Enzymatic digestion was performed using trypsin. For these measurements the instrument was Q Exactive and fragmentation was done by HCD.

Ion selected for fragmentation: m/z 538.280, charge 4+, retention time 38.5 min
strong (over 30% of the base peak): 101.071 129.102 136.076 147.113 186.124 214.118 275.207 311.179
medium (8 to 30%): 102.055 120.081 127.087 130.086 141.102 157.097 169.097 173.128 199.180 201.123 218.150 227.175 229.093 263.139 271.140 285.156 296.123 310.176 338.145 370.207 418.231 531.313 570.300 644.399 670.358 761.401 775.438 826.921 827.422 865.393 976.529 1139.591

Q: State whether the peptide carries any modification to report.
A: Modifications to report: none.

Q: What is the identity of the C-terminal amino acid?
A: Lysine (K).

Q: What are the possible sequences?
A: NVGVQPSETVYSKEELDKK, probability 99%

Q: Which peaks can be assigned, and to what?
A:
ion	m/z
imm Q	101.071
imm E	102.055
y1-H2O	129.102
y1-NH3	130.086
imm Y	136.076
y1	147.113
internal VG	157.097
internal TV-CO	173.128
a2	186.124
internal TV	201.123
b2	214.118
internal VY	263.139
b3	271.140
y2	275.207
internal GVQ	285.156
b4	370.207
y9++	570.300
y11++	670.358
y6	761.401
y14++	826.921
y14++ iso1	827.422
y8	976.529
y9	1139.591

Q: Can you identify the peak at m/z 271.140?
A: Assignment for m/z 271.140: b3, i.e. the first 3 residues (NVG), charge 1+.